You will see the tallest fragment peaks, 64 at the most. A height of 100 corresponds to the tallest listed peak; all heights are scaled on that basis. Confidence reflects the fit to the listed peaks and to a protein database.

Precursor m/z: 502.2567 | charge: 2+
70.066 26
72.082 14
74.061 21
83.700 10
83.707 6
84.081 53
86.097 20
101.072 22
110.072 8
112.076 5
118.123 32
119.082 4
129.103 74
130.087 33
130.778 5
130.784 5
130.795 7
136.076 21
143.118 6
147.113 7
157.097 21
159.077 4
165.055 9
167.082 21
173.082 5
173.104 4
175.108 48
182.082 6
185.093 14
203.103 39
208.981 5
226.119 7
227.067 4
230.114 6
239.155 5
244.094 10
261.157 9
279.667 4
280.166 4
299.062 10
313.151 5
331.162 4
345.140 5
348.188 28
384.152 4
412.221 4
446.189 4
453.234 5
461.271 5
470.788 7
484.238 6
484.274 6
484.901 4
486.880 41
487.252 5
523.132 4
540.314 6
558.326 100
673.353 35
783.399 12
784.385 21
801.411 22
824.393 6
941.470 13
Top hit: TTQDPLSNK, firm, 99%
Molecular formula: C41H70N12O17 | Calculated monoisotopic mass: 1002.4982 Da | Error: +0.7 ppm | Matched intensity: 66% | Bond coverage: 7 of 8 | Taxon: Homo sapiens
Assignments: 558.326 [y5] | 129.103 [y1-H2O] | 84.081 [immonium K-NH3] | 175.108 [a2] | 203.103 [b2] | 673.353 [y6] | 130.087 [y1-NH3] | 348.188 [y3] | 70.066 [immonium P] | 801.411 [y7] | 101.072 [immonium Q] | 74.061 [a1] | 784.385 [y7-NH3] | 86.097 [immonium L/I] | 185.093 [b2-H2O] | 783.399 [y7-H2O] | 244.094 [int QD] | 261.157 [y2] | 147.113 [y1] | 230.114 [int TQ] | 540.314 [y5-H2O] | 461.271 [y4] | 313.151 [b3-H2O] | 345.140 [int TQD] | 412.221 [int PLSN] | 446.189 [b4] | 331.162 [b3] | 279.667 [y5²⁺]

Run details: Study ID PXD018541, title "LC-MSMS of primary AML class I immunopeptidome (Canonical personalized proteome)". Species of origin: Homo sapiens. About 98 million thawed leukemic blasts were snap-frozen. MHC class I peptides were immunopurified and analysed by label-free LC-MS/MS on a Q Exactive HF, mostly in two technical replicates per sample. The sample: material: leukemic blasts; clinical group: acute myeloid leukemia; extract: MHC class I peptides. Data were acquired on peptides that had not been treated with a protease. Recorded on Q Exactive HF.